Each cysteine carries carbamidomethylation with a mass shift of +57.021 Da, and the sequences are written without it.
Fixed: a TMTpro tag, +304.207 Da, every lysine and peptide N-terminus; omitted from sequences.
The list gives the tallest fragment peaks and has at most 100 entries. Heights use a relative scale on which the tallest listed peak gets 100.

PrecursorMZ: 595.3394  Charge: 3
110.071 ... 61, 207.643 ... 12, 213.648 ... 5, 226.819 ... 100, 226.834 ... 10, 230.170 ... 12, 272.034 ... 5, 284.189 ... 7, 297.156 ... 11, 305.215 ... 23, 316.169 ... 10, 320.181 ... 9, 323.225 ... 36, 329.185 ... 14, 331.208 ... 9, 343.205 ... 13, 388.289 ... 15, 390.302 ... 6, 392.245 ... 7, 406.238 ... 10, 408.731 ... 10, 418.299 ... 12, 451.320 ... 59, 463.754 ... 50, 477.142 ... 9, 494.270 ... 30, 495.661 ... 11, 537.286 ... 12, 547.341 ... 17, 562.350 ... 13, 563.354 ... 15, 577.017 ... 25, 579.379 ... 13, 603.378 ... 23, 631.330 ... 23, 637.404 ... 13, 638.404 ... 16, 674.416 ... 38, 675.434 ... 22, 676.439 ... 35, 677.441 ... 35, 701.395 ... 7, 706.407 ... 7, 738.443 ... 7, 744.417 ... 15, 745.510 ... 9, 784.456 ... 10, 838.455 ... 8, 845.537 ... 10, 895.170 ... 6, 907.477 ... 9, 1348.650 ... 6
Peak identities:
451.320,y_1
418.299,b_1
603.378,b_3
674.416,b_4
406.238,b_5(2+)
463.754,b_6(2+)
537.286,b_7(2+)
390.302,a_1
110.071,imm H
305.215,cleaved tag
Rank 1: LANAHDFIM(ox)K
Match confidence: firm, 99%
Modified residues: oxidation on M9; Calculated mass: 1782.9948 Da; Precursor mass error: +0.9 ppm; Share of listed intensity explained: 31%; Backbone bonds with an ion: 7 of 9; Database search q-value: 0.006; Species: Bdellovibrio bacteriovorus; Precursor neutral mass: 1782.996 Da

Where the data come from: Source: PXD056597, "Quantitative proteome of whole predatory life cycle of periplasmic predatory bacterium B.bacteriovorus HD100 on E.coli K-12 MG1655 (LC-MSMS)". Biological source: Bdellovibrio bacteriovorus HD100. Sample details: strain: HD100 and K-12 MG1655; material: cell pellet; genotype: wild type; medium: Ca/HEPES buffer. The proteins had been digested by trypsin. Which instrument? Orbitrap Fusion Lumos.